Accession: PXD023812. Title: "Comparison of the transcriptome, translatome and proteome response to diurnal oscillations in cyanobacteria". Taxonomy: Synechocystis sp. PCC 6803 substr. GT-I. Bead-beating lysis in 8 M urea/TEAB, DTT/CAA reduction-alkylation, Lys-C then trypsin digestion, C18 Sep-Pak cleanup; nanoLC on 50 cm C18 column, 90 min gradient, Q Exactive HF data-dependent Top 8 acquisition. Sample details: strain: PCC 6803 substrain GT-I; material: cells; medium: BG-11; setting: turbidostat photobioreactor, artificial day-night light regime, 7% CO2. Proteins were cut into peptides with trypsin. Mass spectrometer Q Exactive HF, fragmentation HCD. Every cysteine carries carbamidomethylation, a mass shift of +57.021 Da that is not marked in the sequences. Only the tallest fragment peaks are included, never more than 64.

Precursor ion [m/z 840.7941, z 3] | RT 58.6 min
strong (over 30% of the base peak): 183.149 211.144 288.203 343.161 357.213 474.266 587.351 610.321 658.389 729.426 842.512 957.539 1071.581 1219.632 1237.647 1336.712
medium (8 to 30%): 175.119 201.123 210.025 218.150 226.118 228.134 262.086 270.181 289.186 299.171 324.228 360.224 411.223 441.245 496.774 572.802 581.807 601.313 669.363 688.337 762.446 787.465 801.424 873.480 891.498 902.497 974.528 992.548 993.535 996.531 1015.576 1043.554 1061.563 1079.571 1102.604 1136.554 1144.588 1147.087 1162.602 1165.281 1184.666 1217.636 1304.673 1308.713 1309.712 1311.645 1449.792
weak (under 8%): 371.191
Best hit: [Delta:H(2)C(2)]-ALIITHSETSTGVLNDLAAINAAAK (fair, 70%)
Neutral mass: 2519.360 Da
Matched peaks: 183.15 is a2; 201.12 is y2-NH3; 211.14 is b2; 218.15 is y2; 228.13 is internal LN; 270.18 is internal GVL; 289.19 is y3; 299.17 is internal AIN; 324.23 is b3; 343.16 is internal LND; 360.22 is y4; 371.19 is internal DLAA; 474.27 is y5; 496.77 is b9²⁺; 581.81 is b11-H2O²⁺; 587.35 is y6; 610.32 is b12-H2O²⁺; 658.39 is y7; 729.43 is y8; 762.45 is b7; 842.51 is y9; 873.48 is b8-H2O; 891.50 is b8; 957.54 is y10; 974.53 is b9-H2O; 992.55 is b9; 1061.56 is b10-H2O; 1071.58 is y11; 1079.57 is b10; 1162.60 is b11-H2O; 1184.67 is y12; 1219.63 is b12-H2O; 1237.65 is b12; 1308.71 is a13; 1309.71 is a13 13C; 1336.71 is b13; 1449.79 is b14